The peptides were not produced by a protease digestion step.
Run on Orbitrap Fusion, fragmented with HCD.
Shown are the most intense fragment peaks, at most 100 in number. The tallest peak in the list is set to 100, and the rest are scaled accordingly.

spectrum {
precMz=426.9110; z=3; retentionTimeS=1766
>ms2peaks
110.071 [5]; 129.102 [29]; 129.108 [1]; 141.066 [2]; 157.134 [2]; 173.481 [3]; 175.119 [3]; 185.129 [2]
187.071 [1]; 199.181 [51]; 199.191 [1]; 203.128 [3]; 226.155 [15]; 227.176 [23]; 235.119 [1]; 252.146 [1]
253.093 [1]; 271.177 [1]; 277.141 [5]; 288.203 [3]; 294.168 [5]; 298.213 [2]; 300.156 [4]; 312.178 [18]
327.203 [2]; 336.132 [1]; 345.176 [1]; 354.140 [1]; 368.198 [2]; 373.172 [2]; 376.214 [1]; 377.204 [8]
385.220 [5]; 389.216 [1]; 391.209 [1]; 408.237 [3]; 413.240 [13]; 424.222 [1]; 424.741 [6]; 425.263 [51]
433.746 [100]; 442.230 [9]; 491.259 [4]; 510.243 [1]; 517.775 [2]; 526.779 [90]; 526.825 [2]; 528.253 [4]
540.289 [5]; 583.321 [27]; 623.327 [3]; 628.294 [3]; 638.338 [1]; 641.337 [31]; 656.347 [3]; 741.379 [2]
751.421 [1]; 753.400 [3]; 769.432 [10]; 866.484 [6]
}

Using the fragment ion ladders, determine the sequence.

The precursor sits at m/z 426.9110 with charge 3+, so the neutral mass is 1277.711 Da.

y series, reading in from the C-terminus, initial value water plus a proton (19.018):
y2 288.203: +269.185 = a gap, perhaps L/I + R
y3 425.263: +137.060 = H
y4 540.289: +115.026 = D
y5 641.337: +101.048 = T
y6 769.432: +128.095 = K
y7 866.484: +97.052 = P
Going from the last y ion to the whole peptide (MH+): 412.23 = a gap, not read here

b fragments, read from the N-terminus, starting with one proton (1.007):
b2 227.176: +226.169 = perhaps L/I + L/I
b3 298.213: +71.037 = A
b4 413.240: +115.027 = D

What the steps support is [gap 226.169]ADPKTDH[gap 269.185]; they leave the rest open.

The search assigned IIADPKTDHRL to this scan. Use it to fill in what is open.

II weighs 226.168, for the gap of 226.169.
RL weighs 269.185, for the gap of 269.185.
Calculated mass 1277.709 Da; observed 1277.711 Da.

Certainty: 99%
Assignments: 110.071 [Imm-H], 157.134 [internal IA-CO], 185.129 [internal IA], 187.071 [internal AD], 199.181 [a2], 226.155 [internal PK], 227.176 [b2], 253.093 [internal DH], 271.177 [y2-NH3], 288.203 [y2], 294.168 [internal HR], 298.213 [b3], 300.156 [internal IAD], 327.203 [internal PKT], 336.132 [internal TDH-H2O], 345.176 [internal KTD], 354.140 [internal TDH], 376.214 [y6-H2O²⁺], 385.220 [y6²⁺], 389.216 [y10³⁺], 408.237 [y3-NH3], 413.240 [b4], 424.741 [y7-H2O²⁺], 425.263 [y3], 433.746 [y7²⁺], 442.230 [internal DPKT], 491.259 [y8²⁺], 510.243 [internal TDHR], 517.775 [y9-H2O²⁺], 526.779 [y9²⁺], 540.289 [y4], 583.321 [y10²⁺], 623.327 [y5-H2O], 641.337 [y5], 751.421 [y6-H2O], 769.432 [y6], 866.484 [y7]